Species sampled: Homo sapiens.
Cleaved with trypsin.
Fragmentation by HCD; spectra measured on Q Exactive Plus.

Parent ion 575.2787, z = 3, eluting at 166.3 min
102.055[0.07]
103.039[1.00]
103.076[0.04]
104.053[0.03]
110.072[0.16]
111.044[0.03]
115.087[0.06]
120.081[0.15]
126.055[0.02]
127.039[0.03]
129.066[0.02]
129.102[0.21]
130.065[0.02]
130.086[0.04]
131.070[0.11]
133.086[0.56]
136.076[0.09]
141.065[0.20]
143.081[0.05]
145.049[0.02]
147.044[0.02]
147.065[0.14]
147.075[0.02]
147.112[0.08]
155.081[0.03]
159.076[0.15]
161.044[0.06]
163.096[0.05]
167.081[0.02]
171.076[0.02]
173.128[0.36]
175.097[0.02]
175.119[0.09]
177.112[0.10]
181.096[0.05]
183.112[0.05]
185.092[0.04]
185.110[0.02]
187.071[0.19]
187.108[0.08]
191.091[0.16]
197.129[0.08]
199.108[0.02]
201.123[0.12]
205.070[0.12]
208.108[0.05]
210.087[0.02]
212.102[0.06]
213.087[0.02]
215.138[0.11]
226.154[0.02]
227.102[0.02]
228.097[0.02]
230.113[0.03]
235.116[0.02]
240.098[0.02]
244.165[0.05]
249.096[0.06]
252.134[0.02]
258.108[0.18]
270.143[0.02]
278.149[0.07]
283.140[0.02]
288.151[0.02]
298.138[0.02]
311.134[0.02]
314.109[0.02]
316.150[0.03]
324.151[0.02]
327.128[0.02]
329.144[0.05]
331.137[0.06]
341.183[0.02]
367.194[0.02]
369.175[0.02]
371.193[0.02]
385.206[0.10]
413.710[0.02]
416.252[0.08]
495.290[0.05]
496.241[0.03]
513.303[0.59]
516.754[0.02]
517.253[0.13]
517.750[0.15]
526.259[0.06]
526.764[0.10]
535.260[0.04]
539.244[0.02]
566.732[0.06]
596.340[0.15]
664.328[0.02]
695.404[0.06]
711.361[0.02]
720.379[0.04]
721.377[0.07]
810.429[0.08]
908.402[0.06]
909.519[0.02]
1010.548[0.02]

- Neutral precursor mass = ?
  Multiplying (m/z − 1.00728) by 3 gives a neutral mass of 1722.814 Da.

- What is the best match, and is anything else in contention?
  ADAASSLTVDVT(+79.97)PPTAK
Chance of being right: 0.98
Competing matches: none in contention

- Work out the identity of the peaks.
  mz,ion
129.10,y1-H2O
130.09,y1-NH3
147.11,y1
159.08,a2
187.07,b2
201.12,y2-NH3
230.11,a3
240.10,b3-H2O
252.13,internal-PTA-H2O
258.11,b3
270.14,internal-PTA
298.14,internal-TVD-H2O
311.13,b4-H2O
316.15,internal-TVD
329.14,b4
416.25,y4
495.29,y5-H2O
513.30,y5
596.34,y6-H3PO4
695.40,y7-H3PO4
810.43,y8-H3PO4
908.40,y8
1010.55,y10-H3PO4

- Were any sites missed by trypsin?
  No site was missed.